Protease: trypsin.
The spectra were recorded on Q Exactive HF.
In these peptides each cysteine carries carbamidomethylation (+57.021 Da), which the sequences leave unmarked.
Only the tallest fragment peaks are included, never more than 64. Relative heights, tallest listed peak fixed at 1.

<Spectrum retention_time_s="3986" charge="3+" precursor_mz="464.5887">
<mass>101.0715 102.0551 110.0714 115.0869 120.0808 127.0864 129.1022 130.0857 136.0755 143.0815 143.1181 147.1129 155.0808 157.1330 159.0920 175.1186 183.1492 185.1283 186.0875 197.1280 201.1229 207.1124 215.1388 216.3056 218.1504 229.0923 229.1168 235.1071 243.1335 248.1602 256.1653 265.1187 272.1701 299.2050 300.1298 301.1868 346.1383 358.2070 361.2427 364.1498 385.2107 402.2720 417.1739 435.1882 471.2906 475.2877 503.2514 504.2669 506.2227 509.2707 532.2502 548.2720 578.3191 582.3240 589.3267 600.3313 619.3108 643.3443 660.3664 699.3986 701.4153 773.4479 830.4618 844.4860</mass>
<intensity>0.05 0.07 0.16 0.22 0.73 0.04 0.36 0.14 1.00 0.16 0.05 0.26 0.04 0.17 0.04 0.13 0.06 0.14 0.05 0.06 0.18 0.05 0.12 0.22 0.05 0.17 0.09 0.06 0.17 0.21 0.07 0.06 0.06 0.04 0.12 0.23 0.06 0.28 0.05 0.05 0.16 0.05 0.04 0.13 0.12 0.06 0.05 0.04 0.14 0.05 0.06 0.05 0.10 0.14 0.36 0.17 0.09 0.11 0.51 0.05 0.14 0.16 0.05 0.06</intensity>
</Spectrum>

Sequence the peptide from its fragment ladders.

For the precursor at m/z 464.5887 in charge state 3+, the neutral mass is 1390.744 Da.

y ladder, starting at 19.018 for water plus a proton, read from the C-terminus:
y1 147.1129: +128.0951 = K
y2 248.1602: +101.0473 = T
y3 361.2427: +113.0825 = L/I
y4 475.2877: +114.0450 = N
y5 589.3267: +114.0390 = N
y6 660.3664: +71.0397 = A
y7 773.4479: +113.0815 = L/I
y8 844.4860: +71.0381 = A
What remains between the final y ion and the whole peptide (MH+)? 547.27 = a gap (residues unknown)

b series, reading in from the N-terminus, initial value a proton (1.007):
b2 143.0815: +142.0742 = maybe A + A
b3 256.1653: +113.0838 = L/I
b4 385.2107: +129.0454 = E
b5 548.2720: +163.0613 = Y
b6 619.3108: +71.0388 = A

The steps fix (142.0742 Da)LEYALANNLTK, where a mass stands for residues that they leave open. I and L are not distinguished.

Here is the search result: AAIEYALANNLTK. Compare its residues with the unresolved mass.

The gap of 142.0742 is AA, calculated 142.074.
The whole peptide comes to 1390.746 Da, against 1390.744 measured.

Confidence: 0.99
Peak identities:
136.0755,Imm-Y
660.3664,y6
129.1022,y1-H2O
589.3267,y5
147.1129,y1
115.0869,a2
248.1602,y2
229.0923,internal-NN
243.1335,internal-IE
157.1330,internal-AI-CO
773.4479,y7
385.2107,b4
143.0815,b2
130.0857,y1-NH3
185.1283,internal-AI
300.1298,internal-ANN
215.1388,internal-LT
643.3443,y6-NH3
619.3108,b6
102.0551,Imm-E
256.1653,b3
844.4860,y8
235.1071,internal-YA
475.2877,y4
197.1280,internal-LT-H2O
346.1383,internal-EYA-H2O
548.2720,b5
207.1124,internal-YA-CO
364.1498,internal-EYA
361.2427,y3
186.0875,internal-AN